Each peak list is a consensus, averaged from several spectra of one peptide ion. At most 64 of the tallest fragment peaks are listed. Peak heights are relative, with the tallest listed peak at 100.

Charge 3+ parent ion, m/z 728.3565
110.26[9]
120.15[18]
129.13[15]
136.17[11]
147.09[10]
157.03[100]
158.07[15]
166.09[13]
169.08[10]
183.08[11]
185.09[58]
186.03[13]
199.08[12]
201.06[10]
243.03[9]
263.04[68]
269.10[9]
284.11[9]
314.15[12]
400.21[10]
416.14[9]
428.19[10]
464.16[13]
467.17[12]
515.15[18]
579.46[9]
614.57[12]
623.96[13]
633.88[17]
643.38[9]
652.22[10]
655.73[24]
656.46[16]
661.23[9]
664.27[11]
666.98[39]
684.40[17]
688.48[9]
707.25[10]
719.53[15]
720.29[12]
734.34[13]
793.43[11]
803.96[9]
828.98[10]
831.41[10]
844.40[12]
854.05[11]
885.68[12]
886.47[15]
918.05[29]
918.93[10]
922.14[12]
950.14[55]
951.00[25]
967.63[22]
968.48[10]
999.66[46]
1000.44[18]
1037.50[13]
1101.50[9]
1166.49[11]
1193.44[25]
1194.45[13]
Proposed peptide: AIVGAN(deam)AFAHESGIHQDGM(ox)LK
Certainty: high, 99%
Modified residues: deamidation on N6 and oxidation on M19; Elemental formula: C94H147N27O31S; Monoisotopic mass: 2182.0477 Da
Peak assignments:
110.26[9] (H immonium)
120.15[18] (F immonium)
129.13[15] (y(1)-H2O)
136.17[11] (?)
147.09[10] (y(1))
157.03[100] (a(2))
158.07[15] (?)
166.09[13] (?)
169.08[10] (?)
183.08[11] (?)
185.09[58] (b(2))
186.03[13] (?)
199.08[12] (?)
201.06[10] (?)
243.03[9] (?)
263.04[68] (?)
269.10[9] (?)
284.11[9] (b(3))
314.15[12] (?)
400.21[10] (?)
416.14[9] (?)
428.19[10] (?)
464.16[13] (y(4))
467.17[12] (?)
515.15[18] (?)
579.46[9] (y(5))
614.57[12] (?)
623.96[13] (?)
633.88[17] (?)
643.38[9] (?)
652.22[10] (?)
655.73[24] (?)
656.46[16] (?)
661.23[9] (?)
664.27[11] (?)
666.98[39] (y(19)+++)
684.40[17] (y(12)++)
688.48[9] (?)
707.25[10] (y(6))
719.53[15] (?)
720.29[12] (?)
734.34[13] (?)
793.43[11] (y(14)++)
803.96[9] (?)
828.98[10] (y(15)++)
831.41[10] (?)
844.40[12] (y(7))
854.05[11] (?)
885.68[12] (?)
886.47[15] (y(16)++)
918.05[29] (?)
918.93[10] (?)
922.14[12] (y(17)++)
950.14[55] (y(18)++)
951.00[25] (?)
967.63[22] (?)
968.48[10] (?)
999.66[46] (y(19)++)
1000.44[18] (?)
1037.50[13] (?)
1101.50[9] (y(10))
1166.49[11] (?)
1193.44[25] (?)
1194.45[13] (?)

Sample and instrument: Material from Zea mays was analysed. Frag. method: HCD. Fragment masses are of low resolution, good to about 0.5 m/z.